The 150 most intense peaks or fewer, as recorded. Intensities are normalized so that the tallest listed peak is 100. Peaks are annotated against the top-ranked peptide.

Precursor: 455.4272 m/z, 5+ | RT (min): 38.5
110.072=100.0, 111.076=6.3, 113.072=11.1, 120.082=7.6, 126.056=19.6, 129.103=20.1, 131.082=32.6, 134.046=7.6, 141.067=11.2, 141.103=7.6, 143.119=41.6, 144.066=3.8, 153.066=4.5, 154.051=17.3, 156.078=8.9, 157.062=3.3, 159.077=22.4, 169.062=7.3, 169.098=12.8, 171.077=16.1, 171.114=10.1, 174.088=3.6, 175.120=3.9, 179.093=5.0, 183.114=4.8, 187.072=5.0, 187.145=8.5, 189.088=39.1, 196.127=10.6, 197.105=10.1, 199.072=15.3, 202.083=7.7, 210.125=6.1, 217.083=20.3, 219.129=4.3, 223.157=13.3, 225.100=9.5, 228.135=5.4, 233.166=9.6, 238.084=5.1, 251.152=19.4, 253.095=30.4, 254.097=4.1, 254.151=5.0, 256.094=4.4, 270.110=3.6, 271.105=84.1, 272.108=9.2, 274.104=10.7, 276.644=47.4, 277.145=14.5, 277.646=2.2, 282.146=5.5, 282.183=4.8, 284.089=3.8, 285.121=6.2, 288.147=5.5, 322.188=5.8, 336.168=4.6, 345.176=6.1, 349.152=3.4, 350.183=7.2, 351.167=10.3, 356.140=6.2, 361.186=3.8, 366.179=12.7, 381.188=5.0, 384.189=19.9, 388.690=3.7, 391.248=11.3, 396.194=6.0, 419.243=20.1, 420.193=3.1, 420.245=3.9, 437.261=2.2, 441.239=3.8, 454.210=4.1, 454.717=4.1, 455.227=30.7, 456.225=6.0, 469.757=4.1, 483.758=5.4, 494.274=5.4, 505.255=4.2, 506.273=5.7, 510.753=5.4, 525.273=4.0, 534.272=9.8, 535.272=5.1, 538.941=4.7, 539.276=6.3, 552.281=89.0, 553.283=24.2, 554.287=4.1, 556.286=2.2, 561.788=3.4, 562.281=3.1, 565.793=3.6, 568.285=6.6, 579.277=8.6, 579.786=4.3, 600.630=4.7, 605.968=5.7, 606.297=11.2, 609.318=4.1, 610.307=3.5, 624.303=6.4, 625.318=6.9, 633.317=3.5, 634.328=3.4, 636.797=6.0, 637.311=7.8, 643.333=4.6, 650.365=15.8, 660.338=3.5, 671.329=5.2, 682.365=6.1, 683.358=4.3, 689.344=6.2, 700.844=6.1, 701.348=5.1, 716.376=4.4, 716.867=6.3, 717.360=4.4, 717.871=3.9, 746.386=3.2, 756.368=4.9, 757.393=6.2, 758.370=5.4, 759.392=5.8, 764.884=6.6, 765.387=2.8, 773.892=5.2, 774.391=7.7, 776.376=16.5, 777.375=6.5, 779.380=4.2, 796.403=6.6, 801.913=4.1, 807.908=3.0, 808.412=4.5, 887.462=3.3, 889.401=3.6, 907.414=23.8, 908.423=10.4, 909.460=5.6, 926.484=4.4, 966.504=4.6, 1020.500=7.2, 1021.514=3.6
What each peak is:
134.046 y1+ +D
271.105 y2+ +H
384.189 y3+ +L
552.281 y5+ +PA
276.644 y5++
689.344 y6+ +H
345.176 y6++
776.376 y7+ +S
388.690 y7++
907.414 y8+ +M
1020.500 y9+ +I
510.753 y9++
579.277 y10++ +H
636.797 y11++ +D
700.844 y12++ +K
757.393 y13++ +L
505.255 y13+++
807.908 y14++ +T
538.941 y14+++
605.968 y16+++ +NS
159.077 b2+ +AS
253.095 y2-H2O+
366.179 y3-H2O+
534.272 y5-H2O+
671.329 y6-H2O+
336.168 y6-H2O++
758.370 y7-H2O+
889.401 y8-H2O+
141.067 b2-H2O+
270.110 b3-H2O+
131.082 a2+
141.103 int. PA-CO
143.119 int. GL-CO
169.062 int. EG-H2O
169.098 int. PA
171.077 int. ST-H2O
171.114 int. GL
174.088 int. NS-CO
187.072 int. EG
189.088 int. ST
197.105 int. SH-CO
199.072 int. SE-H2O
202.083 int. NS
217.083 int. SE
223.157 int. HI-CO
225.100 int. SH
228.135 int. LN
251.152 int. HI
256.094 int. SEG-H2O
274.104 int. SEG
282.183 int. PAL
322.188 int. ALH
356.140 int. MSH
381.188 int. KDH
419.243 int. HPAL
494.274 int. LKDH
110.072 immonium H
111.076 immonium H isotope
254.097 y2-H2O+ isotope
272.108 y2+ isotope
277.145 y5++ isotope
277.646 y5++ 2nd isotope
420.245 int. HPAL isotope
535.272 y5-H2O+ isotope
539.276 y14+++ isotope
553.283 y5+ isotope
554.287 y5+ 2nd isotope
606.297 y16+++ isotope
701.348 y12++ isotope
777.375 y7+ isotope
808.412 y14++ isotope
908.423 y8+ isotope
Sequence: ASEGLNSTLKDHIMSHPALHD (very high)
Elemental formula: C96H153N29O33S
Precursor mass error: +3.9 ppm
Share of listed intensity explained: 68%
Backbone bonds with an ion: 15 of 20
Protein's organism: Homo sapiens
Measured neutral mass: 2272.100 Da

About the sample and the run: The sample was obtained from Homo sapiens. Fragmentation by HCD.